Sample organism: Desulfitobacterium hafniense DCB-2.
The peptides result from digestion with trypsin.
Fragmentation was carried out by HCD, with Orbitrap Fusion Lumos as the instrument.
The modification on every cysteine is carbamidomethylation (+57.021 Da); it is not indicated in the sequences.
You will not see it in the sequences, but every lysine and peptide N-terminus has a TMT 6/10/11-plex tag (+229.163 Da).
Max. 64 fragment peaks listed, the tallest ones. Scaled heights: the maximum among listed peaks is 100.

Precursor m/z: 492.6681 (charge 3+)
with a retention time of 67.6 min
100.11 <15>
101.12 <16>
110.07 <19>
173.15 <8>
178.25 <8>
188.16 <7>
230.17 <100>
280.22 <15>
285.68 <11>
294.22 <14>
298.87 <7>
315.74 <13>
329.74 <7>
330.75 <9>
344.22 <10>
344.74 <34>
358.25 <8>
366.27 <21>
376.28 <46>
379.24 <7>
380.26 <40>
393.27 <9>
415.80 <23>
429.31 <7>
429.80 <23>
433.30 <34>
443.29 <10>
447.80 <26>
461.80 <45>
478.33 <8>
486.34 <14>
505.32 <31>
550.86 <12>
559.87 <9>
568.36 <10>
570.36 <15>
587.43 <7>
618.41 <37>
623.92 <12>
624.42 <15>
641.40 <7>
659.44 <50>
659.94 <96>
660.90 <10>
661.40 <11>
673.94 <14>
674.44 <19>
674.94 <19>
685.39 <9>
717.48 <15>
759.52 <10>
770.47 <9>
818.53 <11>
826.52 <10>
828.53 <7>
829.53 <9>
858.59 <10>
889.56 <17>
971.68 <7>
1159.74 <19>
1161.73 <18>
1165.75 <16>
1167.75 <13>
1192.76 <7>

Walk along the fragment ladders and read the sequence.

With m/z 492.6681 and charge 3+, the precursor has a neutral mass of 1474.982 Da.

y series, read from the C-terminus, beginning at water plus a proton (19.018):
y1 376.28: +357.26 = K(+229.16)
y2 505.32: +129.04 = E
y3 618.41: +113.09 = L/I
y4 717.48: +99.07 = V
y5 818.53: +101.05 = T
y6 889.56: +71.03 = A
Between the last y ion and the whole peptide (MH+): 586.43 = K(+229.16) with the terminal +229.16

b series, read from the N-terminus, starting from a proton (1.007):
b1 587.43: +586.42 = K(+229.16) with the terminal +229.16
b3 759.52: +172.09 = a gap, perhaps A + T
b4 858.59: +99.07 = V
b5 971.68: +113.09 = L/I
Final b -> MH+ less water: 486.30 = a gap, perhaps E + K(+229.16)

KATVLEK is the matched peptide, and its calculated mass is 1474.969 Da. Telling L from I takes more than these masses.

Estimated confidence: 99%
Peaks accounted for:
- 230.17: cleaved tag
- 294.22: b1^2
- 329.74: b2^2
- 376.28: y1
- 380.26: b3^2
- 429.80: b4^2
- 486.34: b5^2
- 505.32: y2
- 550.86: b6^2
- 587.43: b1
- 618.41: y3
- 717.48: y4
- 759.52: b3
- 818.53: y5
- 858.59: b4
- 889.56: y6
- 971.68: b5